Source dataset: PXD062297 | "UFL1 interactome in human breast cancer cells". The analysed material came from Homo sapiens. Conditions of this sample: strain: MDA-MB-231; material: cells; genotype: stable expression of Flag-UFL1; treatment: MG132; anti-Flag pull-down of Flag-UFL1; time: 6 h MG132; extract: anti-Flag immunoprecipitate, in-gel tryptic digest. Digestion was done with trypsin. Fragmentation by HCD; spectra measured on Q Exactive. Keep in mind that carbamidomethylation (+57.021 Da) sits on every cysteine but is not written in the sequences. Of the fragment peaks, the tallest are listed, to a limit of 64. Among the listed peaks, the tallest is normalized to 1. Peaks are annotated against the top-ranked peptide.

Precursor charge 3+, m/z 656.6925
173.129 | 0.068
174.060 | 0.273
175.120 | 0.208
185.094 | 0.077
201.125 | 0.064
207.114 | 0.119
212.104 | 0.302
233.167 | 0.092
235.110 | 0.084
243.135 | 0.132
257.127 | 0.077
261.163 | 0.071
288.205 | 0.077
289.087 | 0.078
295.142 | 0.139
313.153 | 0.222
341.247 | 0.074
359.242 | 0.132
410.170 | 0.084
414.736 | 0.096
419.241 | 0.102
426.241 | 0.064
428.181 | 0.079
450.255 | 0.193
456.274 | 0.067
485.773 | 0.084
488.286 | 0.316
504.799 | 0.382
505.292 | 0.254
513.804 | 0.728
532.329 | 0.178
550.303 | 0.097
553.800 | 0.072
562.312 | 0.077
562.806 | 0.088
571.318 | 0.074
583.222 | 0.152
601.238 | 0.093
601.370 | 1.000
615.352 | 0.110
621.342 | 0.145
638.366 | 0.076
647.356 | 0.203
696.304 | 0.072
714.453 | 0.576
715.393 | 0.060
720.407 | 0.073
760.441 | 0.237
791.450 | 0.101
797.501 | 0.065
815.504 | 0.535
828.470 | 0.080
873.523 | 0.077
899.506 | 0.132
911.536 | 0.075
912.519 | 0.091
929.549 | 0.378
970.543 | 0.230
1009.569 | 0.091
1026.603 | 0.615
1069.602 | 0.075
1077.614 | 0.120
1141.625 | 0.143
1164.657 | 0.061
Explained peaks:
* 175.120 = y1
* 288.205 = y2
* 550.303 = y4
* 621.342 = y5
* 720.407 = y6
* 791.450 = y7
* 488.286 = y9(2+)
* 261.163 = b2
* 638.366 = b5
* 233.167 = a2
Shortlist:
- FIYITPEELAAVAN(deam)FIR [strong]
Modified residues: deamidation on N14
Formula: C94H142N20O26
Monoisotopic mass: 1967.0404 Da
Bond coverage: 9 of 16
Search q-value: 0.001
Organism: Homo sapiens